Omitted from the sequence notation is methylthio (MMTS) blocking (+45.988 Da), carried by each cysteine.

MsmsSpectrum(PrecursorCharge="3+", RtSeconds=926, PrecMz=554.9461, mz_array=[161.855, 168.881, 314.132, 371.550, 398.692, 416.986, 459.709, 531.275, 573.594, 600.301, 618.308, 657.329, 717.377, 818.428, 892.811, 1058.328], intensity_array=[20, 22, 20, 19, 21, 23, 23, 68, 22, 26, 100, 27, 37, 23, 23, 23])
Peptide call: RKADGETSTVSPEASK - 90%
Modifications: none
Monoisotopic mass: 1661.8220 Da
Cleavages seen: 5 of 15
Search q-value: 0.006
Precursor neutral mass: 1661.816 Da
Order not shown by the fragments: R1-E6, T7-S8, P12-K16
Fragment assignments: 618.31 [y6]; 531.28 [y5]; 717.38 [y7]; 657.33 [b6]; 600.30 [y6-H2O]; 818.43 [y8]; 314.13 [int SPE]

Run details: Species of origin: Marchantia polymorpha. Cleaved with trypsin. The mass spectrometer used was Orbitrap Exploris 480, with HCD as the fragmentation method.